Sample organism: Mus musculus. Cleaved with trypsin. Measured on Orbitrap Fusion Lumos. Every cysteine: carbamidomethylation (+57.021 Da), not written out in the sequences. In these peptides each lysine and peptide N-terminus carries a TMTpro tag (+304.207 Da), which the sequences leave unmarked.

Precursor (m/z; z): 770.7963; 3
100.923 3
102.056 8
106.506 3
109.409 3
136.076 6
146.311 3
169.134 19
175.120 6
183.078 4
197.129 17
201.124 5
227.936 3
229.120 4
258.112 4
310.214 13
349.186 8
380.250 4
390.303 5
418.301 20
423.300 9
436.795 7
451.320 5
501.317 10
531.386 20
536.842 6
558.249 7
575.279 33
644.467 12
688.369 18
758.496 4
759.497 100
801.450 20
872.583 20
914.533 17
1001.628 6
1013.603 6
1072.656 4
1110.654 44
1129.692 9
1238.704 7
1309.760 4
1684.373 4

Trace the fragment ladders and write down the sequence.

At charge 3+, a precursor m/z of 770.7963 gives a neutral mass of 2309.367 Da.

y fragments, read from the C-terminus, starting with one water and one proton (19.018):
y1 175.120: +156.102 = R
y3 349.186: +174.066 = possibly S + S
y5 575.279: +226.093 = perhaps E + P (order unknown)
y6 688.369: +113.090 = L/I
y7 801.450: +113.081 = L/I
y8 914.533: +113.083 = L/I
y9 1013.603: +99.070 = V
y10 1110.654: +97.051 = P
y 1238.704: +128.050 = perhaps Q, or A + G (order unknown)
y 1309.760: +71.056 = A
MH+ exceeds the last y ion by 1000.61, corresponding to a gap, not read here

b ladder from the N-terminus, baseline proton = 1.007:
b1 418.301: +417.294 = L/I with the terminal +304.21
b2 531.386: +113.085 = L/I
b3 644.467: +113.081 = L/I
b4 759.497: +115.030 = D
b5 872.583: +113.086 = L/I
b6 1001.628: +129.045 = E
b7 1072.656: +71.028 = A
b8 1129.692: +57.036 = G

Between the cleavages of b 1129.692 and y 1110.654, by the precursor mass: 71.04 = A

From these steps alone: LLLDLEAGAPVLLL(226.093 Da)(174.066 Da)R. L is written for L/I.

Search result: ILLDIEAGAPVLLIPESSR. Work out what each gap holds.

The gap of 226.093 is PE, calculated 226.095.
The gap of 174.066 is SS, calculated 174.064.
Peptide mass: 2309.353 Da (calculated).

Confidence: 0.99
Labelled peaks:
* 175.120 = y(1) +R
* 349.186 = y(3) +SS
* 575.279 = y(5) +PE
* 688.369 = y(6) +I
* 801.450 = y(7) +L
* 914.533 = y(8) +L
* 1013.603 = y(9) +V
* 1110.654 = y(10) +P
* 1238.704 = y(12) +GA
* 1309.760 = y(13) +A
* 418.301 = b(1) +I
* 531.386 = b(2) +L
* 644.467 = b(3) +L
* 759.497 = b(4) +D
* 872.583 = b(5) +I
* 1001.628 = b(6) +E
* 1072.656 = b(7) +A
* 1129.692 = b(8) +G
* 558.249 = y(5)-NH3
* 390.303 = a(1)
* 169.134 = internal PV-CO
* 197.129 = internal PV
* 201.124 = internal LD-CO
* 229.120 = internal LD
* 258.112 = internal EAG
* 310.214 = internal PVL
* 423.300 = internal PVLL
* 102.056 = Imm-E